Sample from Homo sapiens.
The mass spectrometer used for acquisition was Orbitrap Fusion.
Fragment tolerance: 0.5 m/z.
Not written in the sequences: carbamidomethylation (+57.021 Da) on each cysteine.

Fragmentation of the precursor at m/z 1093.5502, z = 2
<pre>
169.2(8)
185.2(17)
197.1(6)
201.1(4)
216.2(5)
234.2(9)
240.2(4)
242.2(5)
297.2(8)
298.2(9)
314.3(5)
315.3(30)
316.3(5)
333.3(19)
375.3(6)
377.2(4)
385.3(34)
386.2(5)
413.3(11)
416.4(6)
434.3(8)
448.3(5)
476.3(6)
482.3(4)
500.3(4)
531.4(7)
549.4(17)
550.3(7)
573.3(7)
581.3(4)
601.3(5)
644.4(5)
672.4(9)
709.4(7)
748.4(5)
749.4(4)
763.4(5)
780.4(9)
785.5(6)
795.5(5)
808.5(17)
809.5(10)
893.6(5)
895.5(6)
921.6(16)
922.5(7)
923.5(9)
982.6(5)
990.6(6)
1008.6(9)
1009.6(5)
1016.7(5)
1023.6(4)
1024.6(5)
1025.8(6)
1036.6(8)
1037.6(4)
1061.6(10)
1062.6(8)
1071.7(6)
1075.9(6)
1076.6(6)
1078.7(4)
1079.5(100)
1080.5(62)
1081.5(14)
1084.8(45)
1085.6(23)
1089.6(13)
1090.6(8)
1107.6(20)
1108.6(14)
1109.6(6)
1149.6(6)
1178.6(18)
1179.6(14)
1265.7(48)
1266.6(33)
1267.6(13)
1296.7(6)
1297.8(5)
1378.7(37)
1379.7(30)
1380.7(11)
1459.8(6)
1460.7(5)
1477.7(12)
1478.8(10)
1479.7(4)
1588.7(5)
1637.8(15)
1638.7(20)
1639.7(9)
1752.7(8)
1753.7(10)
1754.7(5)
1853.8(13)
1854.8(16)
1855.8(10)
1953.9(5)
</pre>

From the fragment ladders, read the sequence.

The precursor's neutral mass is 2185.086 Da, given m/z 1093.5502 and charge 2+.

From the C-terminus, the y series, with water plus one proton (19.018) as its origin:
y? 185.2: +166.2 = a gap, not read here
y? 314.3: +129.1 = E
y? 385.3: +71.0 = A
y? 500.3: +115.0 = D
y? 601.3: +101.0 = T
y? 748.4: +147.1 = F
y? 895.5: +147.1 = F
y? 982.6: +87.1 = S
y? 1079.5: +96.9 = P
y? 1178.6: +99.1 = V
y? 1265.7: +87.1 = S
y? 1378.7: +113.0 = L/I
y? 1477.7: +99.0 = V
y? 1637.8: +160.1 = C(+57.02)
y? 1752.7: +114.9 = D
y? 1853.8: +101.1 = T
From the final y ion to the full peptide (MH+): 332.3 = a gap, not read here

Here is the b series, read from the N-terminus and starting from a proton (1.007):
b? 234.2: +233.2 = a gap, not read here
b? 333.3: +99.1 = V
b? 434.3: +101.0 = T
b? 549.4: +115.1 = D
b? 709.4: +160.0 = C(+57.02)
b? 808.5: +99.1 = V
b? 921.6: +113.1 = L/I
b? 1008.6: +87.0 = S
b? 1107.6: +99.0 = V

From these steps alone: <233.2>VTDCVLSVPSFFTDAE<166.2>. Read L as L or I.

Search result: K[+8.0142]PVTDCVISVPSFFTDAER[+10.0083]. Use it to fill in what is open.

K[+8.0142]P accounts for the 233.2 gap (calc. 233.162).
R[+10.0083] accounts for the 166.2 gap (calc. 166.109).
Total: 2185.084 Da calculated, 2185.086 Da from the precursor.

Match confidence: confident
Interpreted peaks:
y1	185.2
b2-18	216.2
b2	234.2
y2-17	297.2
y2	314.3
b3-18	315.3
b3	333.3
y3	385.3
y3 isotope	386.2
b4-18	416.4
b4	434.3
y4-18	482.3
y4	500.3
b5	549.4
b5 isotope	550.3
y5	601.3
b6	709.4
y6	748.4
a7	780.4
b7	808.5
b7 isotope	809.5
a8	893.6
y7	895.5
b8	921.6
b8 isotope	922.5
y8	982.6
b9-18	990.6
b9	1008.6
b9 isotope	1009.6
y9-18	1061.6
y9-18 isotope	1062.6
y9	1079.5
y9 isotope	1080.5
precursor-18(2+)	1084.8
b10-18	1089.6
b10	1107.6
b10 isotope	1108.6
y10	1178.6
y10 isotope	1179.6
y11	1265.7
y11 isotope	1266.6
y12	1378.7
y12 isotope	1379.7
y13-18	1459.8
y13	1477.7
y13 isotope	1478.8
y14	1637.8
y15	1752.7
y15 isotope	1753.7
y16	1853.8